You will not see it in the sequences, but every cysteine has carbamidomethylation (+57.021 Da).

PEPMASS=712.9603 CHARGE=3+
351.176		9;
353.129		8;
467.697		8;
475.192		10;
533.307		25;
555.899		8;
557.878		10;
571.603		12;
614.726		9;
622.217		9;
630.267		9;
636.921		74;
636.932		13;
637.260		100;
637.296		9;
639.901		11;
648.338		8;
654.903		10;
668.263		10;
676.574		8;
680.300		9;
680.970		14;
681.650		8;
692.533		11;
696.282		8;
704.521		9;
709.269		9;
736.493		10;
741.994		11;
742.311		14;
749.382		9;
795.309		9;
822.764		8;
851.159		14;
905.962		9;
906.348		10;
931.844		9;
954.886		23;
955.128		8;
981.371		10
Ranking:
* VEPPHS[Phospho]S[Phospho]HEDLTDGLSTR: probable, 85%
PTMs: phosphorylation on S6 and phosphorylation on S7
Elemental formula: C82H131N25O38P2
Precursor mass error: +1.3 ppm
Intensity explained: 48%
Backbone bonds with an ion: 5 of 17
Organism: Homo sapiens
Precursor neutral mass: 2135.859 Da
Ions assigned: 533.31 (y5), 636.92 (y16^3), 637.26 (y16^3 M+1), 648.34 (y6), 680.30 (p-98^3), 696.28 (b12-98^2), 709.27 (b6-18), 749.38 (y7), 906.35 (y15^2), 954.89 (y16^2)

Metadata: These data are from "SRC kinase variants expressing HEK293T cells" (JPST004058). Organism(s): Homo sapiens. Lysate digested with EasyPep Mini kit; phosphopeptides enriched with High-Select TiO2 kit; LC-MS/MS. Protease used: trypsin.